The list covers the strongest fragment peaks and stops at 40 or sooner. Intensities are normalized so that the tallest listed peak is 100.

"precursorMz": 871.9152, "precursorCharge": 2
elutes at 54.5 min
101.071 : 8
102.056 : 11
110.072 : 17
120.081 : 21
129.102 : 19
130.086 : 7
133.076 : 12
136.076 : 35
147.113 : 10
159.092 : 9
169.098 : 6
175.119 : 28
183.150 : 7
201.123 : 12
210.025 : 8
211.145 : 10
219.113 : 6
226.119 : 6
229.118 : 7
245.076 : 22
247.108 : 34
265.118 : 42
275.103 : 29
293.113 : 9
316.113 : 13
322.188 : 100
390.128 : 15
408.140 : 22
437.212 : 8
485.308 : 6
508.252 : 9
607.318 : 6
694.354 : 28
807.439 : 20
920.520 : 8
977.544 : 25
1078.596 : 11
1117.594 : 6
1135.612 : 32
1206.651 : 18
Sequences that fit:
1. (+42.01)-SYDEAGTGLLSVADFR	confident, 99%
Formula: C76H115N19O28 | Theoretical neutral mass: 1741.8159 Da | Error: -0.0 ppm | Intensity explained: 76% | Backbone bonds with an ion: 14 of 15 | Source protein: EF-hand calcium-binding domain-containing protein 6 (EFCAB6, Q5THR3) | Organism: Homo sapiens | Observed mass: 1741.816 Da
Marked peaks:
102.056,a1
120.081,imm(F)
136.076,imm(Y)
175.119,y1
201.123,internal-LS
245.076,internal-DE
265.118,a2
275.103,b2-H2O
293.113,b2
316.113,internal-DEA
322.188,y2
390.128,b3-H2O
408.140,b3
437.212,y3
508.252,y4
607.318,y5
694.354,y6
807.439,y7
920.520,y8
977.544,y9
1078.596,y10
1117.594,y11-H2O
1135.612,y11
1206.651,y12

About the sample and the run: Sampled organism(s): Homo sapiens. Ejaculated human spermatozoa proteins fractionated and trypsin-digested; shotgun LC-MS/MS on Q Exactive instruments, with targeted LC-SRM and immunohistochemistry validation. Sample conditions: material: ejaculated spermatozoa. Proteins were subjected to digestion with trypsin. Which fragmentation method? HCD.